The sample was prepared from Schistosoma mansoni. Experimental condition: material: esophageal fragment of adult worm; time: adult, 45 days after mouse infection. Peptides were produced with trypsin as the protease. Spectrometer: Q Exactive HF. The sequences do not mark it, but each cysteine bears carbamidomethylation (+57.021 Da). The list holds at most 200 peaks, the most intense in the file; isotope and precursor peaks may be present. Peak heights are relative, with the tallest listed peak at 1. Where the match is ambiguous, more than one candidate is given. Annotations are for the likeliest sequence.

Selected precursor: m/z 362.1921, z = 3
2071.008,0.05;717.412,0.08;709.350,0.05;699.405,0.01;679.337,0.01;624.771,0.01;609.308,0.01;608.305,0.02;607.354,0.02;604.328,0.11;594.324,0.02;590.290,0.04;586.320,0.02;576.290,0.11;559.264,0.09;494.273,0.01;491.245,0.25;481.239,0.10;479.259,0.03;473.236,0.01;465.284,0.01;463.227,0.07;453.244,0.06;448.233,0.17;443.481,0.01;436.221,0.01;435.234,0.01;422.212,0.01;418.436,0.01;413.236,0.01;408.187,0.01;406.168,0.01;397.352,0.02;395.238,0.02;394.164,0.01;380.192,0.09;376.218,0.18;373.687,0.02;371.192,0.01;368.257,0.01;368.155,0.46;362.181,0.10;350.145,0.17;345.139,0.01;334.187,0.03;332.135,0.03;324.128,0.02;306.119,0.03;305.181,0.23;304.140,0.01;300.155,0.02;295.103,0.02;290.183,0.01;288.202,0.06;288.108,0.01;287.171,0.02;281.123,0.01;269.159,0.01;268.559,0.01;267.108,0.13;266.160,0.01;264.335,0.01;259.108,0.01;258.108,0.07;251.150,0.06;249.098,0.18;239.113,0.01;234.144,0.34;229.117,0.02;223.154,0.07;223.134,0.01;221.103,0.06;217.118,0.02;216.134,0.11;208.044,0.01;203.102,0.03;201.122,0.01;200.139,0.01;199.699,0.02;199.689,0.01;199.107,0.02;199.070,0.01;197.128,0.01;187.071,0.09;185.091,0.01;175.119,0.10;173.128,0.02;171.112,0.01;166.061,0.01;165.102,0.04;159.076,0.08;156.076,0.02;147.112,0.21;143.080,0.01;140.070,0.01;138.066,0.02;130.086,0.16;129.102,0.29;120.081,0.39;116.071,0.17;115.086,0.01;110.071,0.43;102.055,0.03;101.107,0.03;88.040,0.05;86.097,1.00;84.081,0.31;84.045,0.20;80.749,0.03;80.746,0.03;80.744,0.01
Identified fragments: {"147.11": "y1", "234.14": "y2", "305.18": "y3", "376.22": "y4", "491.25": "y5", "604.33": "y6", "717.41": "y7", "368.16": "b3", "481.24": "b4", "594.32": "b5", "709.35": "b6", "129.10": "y1-H2O", "130.09": "y1-NH3", "216.13": "y2-H2O", "217.12": "y2-NH3", "287.17": "y3-H2O", "473.24": "y5-H2O", "586.32": "y6-H2O", "699.41": "y7-H2O", "350.15": "b3-H2O", "463.23": "b4-H2O", "203.10": "a2", "453.24": "a4", "115.09": "internal-AA-CO", "143.08": "internal-AA", "159.08": "internal-AS", "187.07": "internal-DA", "201.12": "internal-LD-CO", "223.15": "internal-HI-CO", "229.12": "internal-LD", "239.11": "internal-EH-CO", "249.10": "internal-EH-H2O", "251.15": "internal-HI", "258.11": "internal-DAA", "267.11": "internal-EH", "300.16": "internal-LDA", "345.14": "internal-DAAS", "362.18": "internal-EHI-H2O", "371.19": "internal-LDAA", "380.19": "internal-EHI", "413.24": "internal-ILDA", "479.26": "internal-HILD", "84.05": "immonium E-H2O", "84.08": "immonium K-NH3", "86.10": "immonium L/I", "88.04": "immonium D", "101.11": "immonium K", "102.06": "immonium E", "110.07": "immonium H", "259.11": "internal-DAA+i"}
What it could be:
1) TEHILDAASK - high, 99%
Molecular formula: C46H77N13O17
Mass error: -1.4 ppm
Backbone bonds with an ion: 7 of 9
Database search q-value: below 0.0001
Taxon: Schistosoma mansoni
Precursor neutral mass: 1083.554 Da